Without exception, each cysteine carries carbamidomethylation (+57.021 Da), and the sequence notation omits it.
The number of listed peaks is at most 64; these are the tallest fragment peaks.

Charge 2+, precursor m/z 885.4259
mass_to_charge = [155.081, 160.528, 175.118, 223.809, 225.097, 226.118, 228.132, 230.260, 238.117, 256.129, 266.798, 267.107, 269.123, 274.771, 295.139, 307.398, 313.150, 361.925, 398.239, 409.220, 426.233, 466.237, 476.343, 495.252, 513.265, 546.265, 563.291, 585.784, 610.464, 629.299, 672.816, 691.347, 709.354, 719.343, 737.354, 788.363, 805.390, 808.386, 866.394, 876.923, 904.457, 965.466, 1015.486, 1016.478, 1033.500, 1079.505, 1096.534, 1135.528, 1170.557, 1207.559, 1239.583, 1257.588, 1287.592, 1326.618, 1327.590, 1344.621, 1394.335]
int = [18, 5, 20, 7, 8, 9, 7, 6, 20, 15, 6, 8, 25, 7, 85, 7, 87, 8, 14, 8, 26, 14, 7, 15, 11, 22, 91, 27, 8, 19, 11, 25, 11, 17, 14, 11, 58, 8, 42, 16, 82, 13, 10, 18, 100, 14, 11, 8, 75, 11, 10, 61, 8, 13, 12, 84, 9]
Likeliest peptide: [+26.0157]-AGTGLSSHEVNQPGAYR
Estimated probability: 0.90
Precursor error: -6.8 ppm
Matched intensity: 90%
Cleavages seen: 14 of 16
Protein: Isoleucine--tRNA ligase (ileS, A5FM29)
Location: 187-203
Precursor neutral mass: 1768.837 Da
Residues the ladder does not order: A1-G2, A15-Y16
Labelled peaks:
| m/z | ion |
|---|---|
| 155.081 | b2 |
| 175.118 | y1 |
| 225.097 | int(SH) |
| 226.118 | int(QP) |
| 228.132 | a3 |
| 238.117 | b3-H2O |
| 256.129 | b3 |
| 267.107 | int(HE) |
| 295.139 | b4-H2O |
| 313.150 | b4 |
| 398.239 | a5 |
| 409.220 | y3 |
| 426.233 | b5 |
| 466.237 | y4 |
| 495.252 | b6-H2O |
| 513.265 | b6 |
| 546.265 | y5-NH3 |
| 563.291 | y5 |
| 585.784 | y10++ |
| 629.299 | y11++ |
| 672.816 | y12++ |
| 691.347 | y6 |
| 709.354 | a8 |
| 719.343 | b8-H2O |
| 737.354 | b8 |
| 788.363 | y7-NH3 |
| 805.390 | y7 |
| 808.386 | y15++ |
| 866.394 | b9 |
| 904.457 | y8 |
| 965.466 | b10 |
| 1015.486 | y9-H2O |
| 1016.478 | y9-NH3 |
| 1033.500 | y9 |
| 1079.505 | b11 |
| 1170.557 | y10 |
| 1207.559 | b12 |
| 1239.583 | y11-H2O |
| 1257.588 | y11 |
| 1287.592 | b13-NH3 |
| 1326.618 | y12-H2O |
| 1327.590 | y12-NH3 |
| 1344.621 | y12 |

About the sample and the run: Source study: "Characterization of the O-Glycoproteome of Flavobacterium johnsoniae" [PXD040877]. The sample was prepared from Flavobacterium johnsoniae UW101. Recorded for this sample: strain: UW101; material: soluble fraction; extract: SDS-PAGE gel bands, trypsin digest. Digest: trypsin. The spectra were recorded on Orbitrap Fusion Lumos.